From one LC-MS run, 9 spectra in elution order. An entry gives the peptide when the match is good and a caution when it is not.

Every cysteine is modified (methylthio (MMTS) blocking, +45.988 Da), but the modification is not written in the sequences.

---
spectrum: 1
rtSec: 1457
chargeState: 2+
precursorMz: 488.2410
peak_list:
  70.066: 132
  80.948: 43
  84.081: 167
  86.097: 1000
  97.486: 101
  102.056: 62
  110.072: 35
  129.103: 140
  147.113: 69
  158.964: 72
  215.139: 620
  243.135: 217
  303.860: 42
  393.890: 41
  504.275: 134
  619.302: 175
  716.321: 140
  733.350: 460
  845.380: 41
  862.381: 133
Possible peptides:
- LENN[Deamidated]GNSVK: high, 95%
Modifications: deamidation on N4; Calculated mass: 974.4669 Da; Mass error: +0.6 ppm; Matched intensity: 88%; Taxon: Saccharomyces cerevisiae; Observed mass: 974.467 Da
Fragment matches: immonium K-NH3 at 84.081, immonium L/I at 86.097, immonium E at 102.056, y1-H2O at 129.103, y1 at 147.113, a2 at 215.139, b2 at 243.135, y5 at 504.275, y6 at 619.302, y7-NH3 at 716.321, y7 at 733.350, y8-NH3 at 845.380, y8 at 862.381

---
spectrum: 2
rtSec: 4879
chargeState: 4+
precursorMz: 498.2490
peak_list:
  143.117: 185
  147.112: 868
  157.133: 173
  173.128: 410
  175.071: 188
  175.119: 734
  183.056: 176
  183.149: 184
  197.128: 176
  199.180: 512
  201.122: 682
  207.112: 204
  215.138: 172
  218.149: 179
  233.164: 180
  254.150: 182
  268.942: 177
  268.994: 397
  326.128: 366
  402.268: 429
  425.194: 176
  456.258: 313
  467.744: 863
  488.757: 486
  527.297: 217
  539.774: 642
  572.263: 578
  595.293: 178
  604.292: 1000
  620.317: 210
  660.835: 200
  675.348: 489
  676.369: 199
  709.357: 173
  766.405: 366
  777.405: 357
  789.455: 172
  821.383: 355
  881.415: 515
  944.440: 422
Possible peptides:
- MGHVFPLETRPYNQGSR at M+1: very high, 99%
Modifications: none; Calculated mass: 1987.9687 Da; Matched intensity: 30%; Taxon: Saccharomyces cerevisiae; Observed mass: 1988.967 Da (M+1 peak)
Fragment matches: y1 at 175.119, b3 at 326.128, b4 at 425.194, y9(2+) at 539.774, b5 at 572.263, y10-H2O(2+) at 595.293, y10(2+) at 604.292, y11(2+) at 660.835, y12(2+) at 709.357, y7 at 821.383

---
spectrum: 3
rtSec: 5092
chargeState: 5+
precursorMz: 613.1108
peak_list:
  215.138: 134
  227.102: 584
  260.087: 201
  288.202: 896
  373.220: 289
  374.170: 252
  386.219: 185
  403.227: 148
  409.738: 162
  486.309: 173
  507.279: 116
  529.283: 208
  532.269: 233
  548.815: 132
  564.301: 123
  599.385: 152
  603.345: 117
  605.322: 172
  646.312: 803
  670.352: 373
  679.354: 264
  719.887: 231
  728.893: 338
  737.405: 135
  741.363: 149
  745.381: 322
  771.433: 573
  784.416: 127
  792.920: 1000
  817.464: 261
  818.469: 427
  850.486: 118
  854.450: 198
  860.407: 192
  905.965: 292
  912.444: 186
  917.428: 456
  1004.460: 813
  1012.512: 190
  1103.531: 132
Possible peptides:
- KIFHQHGIHSATVQPEFVSGDVNEDIR at M+1: very high, 99%
Modifications: none; Calculated mass: 3059.5213 Da; Matched intensity: 64%; Taxon: Saccharomyces cerevisiae; Observed mass: 3060.518 Da (M+1 peak)
Fragment matches: internal PE at 227.102, internal SGD at 260.087, y2 at 288.202, internal PEF at 374.170, y3 at 403.227, y4 at 532.269, y5 at 646.312, b12-H2O(2+) at 670.352, b12(2+) at 679.354, b13-H2O(2+) at 719.887, b13(2+) at 728.893, y6 at 745.381, b14(2+) at 792.920, y7 at 860.407, b16(2+) at 905.965, y8 at 917.428, y9 at 1004.460, y10 at 1103.531

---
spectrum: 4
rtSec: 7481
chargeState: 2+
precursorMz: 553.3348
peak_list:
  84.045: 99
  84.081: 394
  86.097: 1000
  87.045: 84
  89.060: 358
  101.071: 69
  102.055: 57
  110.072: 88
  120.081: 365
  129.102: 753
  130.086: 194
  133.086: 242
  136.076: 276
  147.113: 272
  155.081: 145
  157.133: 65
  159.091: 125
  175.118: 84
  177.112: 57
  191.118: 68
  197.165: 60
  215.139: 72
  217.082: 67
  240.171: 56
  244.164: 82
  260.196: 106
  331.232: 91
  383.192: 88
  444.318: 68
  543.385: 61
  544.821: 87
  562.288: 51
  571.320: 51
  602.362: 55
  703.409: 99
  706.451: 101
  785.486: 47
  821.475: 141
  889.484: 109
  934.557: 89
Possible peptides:
- [Carbamyl]-KLDYVLALK: moderate, 65%
- K[Carbamyl]LDYVLALK: very low, 25%
Positional isomers that this scan does not fully resolve.
Observed mass: 1104.655 Da
Fragment matches under the best match: immonium K-NH3 at 84.081, immonium L/I at 86.097, y1-H2O at 129.102, y1-NH3 at 130.086, immonium Y at 136.076, y1 at 147.113, y2 at 260.196, y3 at 331.232, b3-NH3 at 383.192, y4 at 444.318, y5 at 543.385, p-NH3(2+) at 544.821, y6 at 706.451, y7 at 821.475, y8 at 934.557

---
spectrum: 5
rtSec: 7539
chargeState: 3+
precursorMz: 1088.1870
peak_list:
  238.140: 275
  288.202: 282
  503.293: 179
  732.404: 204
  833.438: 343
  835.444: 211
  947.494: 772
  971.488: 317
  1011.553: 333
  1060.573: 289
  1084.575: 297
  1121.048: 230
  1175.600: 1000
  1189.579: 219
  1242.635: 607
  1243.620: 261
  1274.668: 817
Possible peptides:
- WSFNVQHISGNSNGQDDVVDLNTTQSQIR at M+3: moderate, 80%
- WSFNVQHISGNSN[Deamidated]GQDDVVDLNTTQSQIR at M+2: very low, 5%
The 1 Da shift has two readings: isotope or deamidation.
Taxon: Saccharomyces cerevisiae; Observed mass: 3261.539 Da (M+3 peak)
Fragment matches under the best match: y2 at 288.202, y4 at 503.293, y6 at 732.404, y7 at 833.438, y8 at 947.494, y9 at 1060.573, y10 at 1175.600, y11 at 1274.668

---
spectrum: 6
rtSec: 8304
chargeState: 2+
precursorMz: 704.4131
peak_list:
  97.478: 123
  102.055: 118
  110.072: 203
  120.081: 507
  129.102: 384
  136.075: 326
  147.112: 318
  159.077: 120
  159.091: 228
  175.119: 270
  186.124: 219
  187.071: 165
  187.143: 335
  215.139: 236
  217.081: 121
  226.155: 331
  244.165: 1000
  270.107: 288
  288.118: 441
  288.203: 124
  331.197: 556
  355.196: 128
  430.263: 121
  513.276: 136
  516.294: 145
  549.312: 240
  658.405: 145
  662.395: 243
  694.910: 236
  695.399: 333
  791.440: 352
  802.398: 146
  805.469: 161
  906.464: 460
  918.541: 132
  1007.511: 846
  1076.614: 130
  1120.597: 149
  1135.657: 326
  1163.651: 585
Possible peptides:
- RLFLQFLTGSPK at M+1: very high, 99%
Modifications: none; Calculated mass: 1405.8082 Da; Matched intensity: 45%; Taxon: Saccharomyces cerevisiae; Observed mass: 1406.812 Da (M+1 peak)
Fragment matches: immonium F at 120.081, y1-H2O at 129.102, y1 at 147.112, y2-H2O at 226.155, y2 at 244.165, y3 at 331.197, b5 at 658.405, p-H2O(2+) at 694.910, p-NH3(2+) at 695.399, b6 at 805.469, b9 at 1076.614, y10-NH3 at 1120.597, a10 at 1135.657, b10 at 1163.651

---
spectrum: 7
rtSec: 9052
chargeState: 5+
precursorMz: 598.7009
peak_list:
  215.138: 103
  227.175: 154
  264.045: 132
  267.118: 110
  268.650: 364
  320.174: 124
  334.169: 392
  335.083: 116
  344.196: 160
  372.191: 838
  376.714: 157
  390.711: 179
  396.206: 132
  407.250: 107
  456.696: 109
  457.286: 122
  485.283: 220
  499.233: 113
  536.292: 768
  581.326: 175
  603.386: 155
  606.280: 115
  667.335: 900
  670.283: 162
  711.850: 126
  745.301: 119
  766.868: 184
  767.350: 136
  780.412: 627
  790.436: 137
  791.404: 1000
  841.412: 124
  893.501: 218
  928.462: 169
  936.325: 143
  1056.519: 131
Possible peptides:
- LRHEMILVCNAIQHDLQHPNEYIR at M+1: high, 85%
Modifications: only the fixed ones; Calculated mass: 2987.4681 Da; Matched intensity: 65%; Taxon: Saccharomyces cerevisiae; Observed mass: 2988.468 Da (M+1 peak)
Fragment matches: internal IL at 227.175, internal CN at 264.045, b4(2+) at 268.650, b5(2+) at 334.169, internal CNA at 335.083, b6(2+) at 390.711, y6(2+) at 396.206, b3 at 407.250, internal MILV at 457.286, b4 at 536.292, b5 at 667.335, b12-NH3(2+) at 711.850, y12-NH3(2+) at 766.868, b6 at 780.412, y6 at 791.404, b7 at 893.501, y7 at 928.462, y8 at 1056.519

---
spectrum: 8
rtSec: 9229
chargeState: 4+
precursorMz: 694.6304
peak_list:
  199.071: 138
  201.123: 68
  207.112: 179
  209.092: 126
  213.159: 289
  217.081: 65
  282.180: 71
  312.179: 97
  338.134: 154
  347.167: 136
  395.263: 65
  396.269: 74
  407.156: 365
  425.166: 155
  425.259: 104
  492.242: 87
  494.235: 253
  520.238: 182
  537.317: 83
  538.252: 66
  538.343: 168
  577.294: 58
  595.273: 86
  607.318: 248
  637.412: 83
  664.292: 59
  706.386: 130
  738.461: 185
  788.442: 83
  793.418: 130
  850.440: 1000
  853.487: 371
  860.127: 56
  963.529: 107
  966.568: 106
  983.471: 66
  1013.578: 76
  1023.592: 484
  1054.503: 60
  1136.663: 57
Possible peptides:
- LVSFGGAGGQHAIAVADSLGIDTVLIHR at M+1: high, 90%
Modifications: none; Calculated mass: 2773.4875 Da; Matched intensity: 32%; Taxon: Saccharomyces cerevisiae; Observed mass: 2774.492 Da (M+1 peak)
Fragment matches: b2 at 213.159, b3-H2O at 282.180, y2 at 312.179, y3 at 425.259, y4 at 538.343, y5 at 637.412, y6 at 738.461, y7 at 853.487, y8 at 966.568, y9 at 1023.592, y10 at 1136.663

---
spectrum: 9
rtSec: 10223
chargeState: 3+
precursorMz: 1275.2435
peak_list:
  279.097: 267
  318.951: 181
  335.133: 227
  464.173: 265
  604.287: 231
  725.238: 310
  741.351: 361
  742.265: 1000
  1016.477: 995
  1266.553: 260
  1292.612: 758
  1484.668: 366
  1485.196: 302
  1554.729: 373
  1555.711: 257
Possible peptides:
- DYYGNEIGPLGISADQMTDEVFDYIFQHQDDVK at M+1: high, 90%
Modifications: none; Calculated mass: 3821.7043 Da; Matched intensity: 78%; Taxon: Saccharomyces cerevisiae; Observed mass: 3822.709 Da (M+1 peak)
Fragment matches: b2 at 279.097, internal YGN at 335.133, internal YGNE at 464.173, y5 at 604.287, b6-NH3 at 725.238, y6 at 741.351, b6 at 742.265, y8 at 1016.477, b12 at 1292.612, y12 at 1554.729

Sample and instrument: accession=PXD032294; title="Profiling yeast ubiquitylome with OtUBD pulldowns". Sample from Saccharomyces cerevisiae. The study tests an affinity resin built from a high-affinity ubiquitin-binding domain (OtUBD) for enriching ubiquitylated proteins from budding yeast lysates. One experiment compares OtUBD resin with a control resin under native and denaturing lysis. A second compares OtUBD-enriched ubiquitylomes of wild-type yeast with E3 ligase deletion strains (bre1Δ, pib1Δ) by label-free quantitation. Conditions of this sample: material: whole cell lysate, affinity pulldown eluate; medium: YPD; time: mid-exponential phase. enzyme=trypsin. The instrument was Q Exactive.